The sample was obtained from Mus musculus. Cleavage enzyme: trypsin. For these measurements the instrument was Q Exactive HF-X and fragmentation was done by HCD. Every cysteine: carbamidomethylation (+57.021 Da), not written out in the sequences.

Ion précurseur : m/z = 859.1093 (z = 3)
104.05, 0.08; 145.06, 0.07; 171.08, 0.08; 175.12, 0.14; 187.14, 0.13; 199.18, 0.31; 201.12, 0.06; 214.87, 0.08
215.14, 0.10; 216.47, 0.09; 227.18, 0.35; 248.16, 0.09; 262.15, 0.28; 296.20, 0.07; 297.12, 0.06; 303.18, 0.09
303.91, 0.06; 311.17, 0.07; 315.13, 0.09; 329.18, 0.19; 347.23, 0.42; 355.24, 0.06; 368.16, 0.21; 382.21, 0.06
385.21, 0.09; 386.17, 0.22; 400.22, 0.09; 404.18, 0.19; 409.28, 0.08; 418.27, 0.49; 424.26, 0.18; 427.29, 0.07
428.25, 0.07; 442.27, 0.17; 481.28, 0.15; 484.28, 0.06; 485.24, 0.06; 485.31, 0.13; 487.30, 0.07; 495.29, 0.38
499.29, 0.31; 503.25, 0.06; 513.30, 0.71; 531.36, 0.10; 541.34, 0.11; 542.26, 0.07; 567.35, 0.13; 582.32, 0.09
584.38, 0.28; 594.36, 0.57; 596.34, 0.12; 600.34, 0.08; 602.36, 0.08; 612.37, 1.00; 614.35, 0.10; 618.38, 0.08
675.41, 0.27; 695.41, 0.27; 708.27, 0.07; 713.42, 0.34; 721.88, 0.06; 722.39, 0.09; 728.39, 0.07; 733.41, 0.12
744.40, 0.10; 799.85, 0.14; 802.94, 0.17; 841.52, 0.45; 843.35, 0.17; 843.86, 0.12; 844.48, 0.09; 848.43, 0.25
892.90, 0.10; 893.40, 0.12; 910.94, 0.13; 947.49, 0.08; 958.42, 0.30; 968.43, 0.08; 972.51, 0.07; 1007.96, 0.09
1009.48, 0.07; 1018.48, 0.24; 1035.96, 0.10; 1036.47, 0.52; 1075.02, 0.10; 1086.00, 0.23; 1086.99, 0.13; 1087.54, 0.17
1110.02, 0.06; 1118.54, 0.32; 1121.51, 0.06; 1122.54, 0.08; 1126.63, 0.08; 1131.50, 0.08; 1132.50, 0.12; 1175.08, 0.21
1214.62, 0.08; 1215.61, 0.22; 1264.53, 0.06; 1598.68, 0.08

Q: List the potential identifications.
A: LLISLSQGNRDESTNVDMSLVQR - secure, 99%

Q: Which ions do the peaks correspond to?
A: y1 = 175.12; y2 = 303.18; y5 = 602.36; y6 = 733.41; y7 = 848.43; y8 = 947.49; y16^2 = 910.94; y18^2 = 1018.48; y19^2 = 1075.02; y20^2 = 1118.54; y21^2 = 1175.08; b2 = 227.18; b4 = 427.29; b20^2 = 1087.54; y18-18^2 = 1009.48; y20-17^2 = 1110.02; b4-18 = 409.28; a2 = 199.18; M immonium = 104.05
Probably mixed in: SGSTAVGVMVSPTHMYFINCGDSR (3+, m/z 858.39): b2 = 145.06; y2 = 262.15; b5 = 404.18; b6 = 503.25; y6 = 708.27; y8 = 968.43; y9 = 1131.50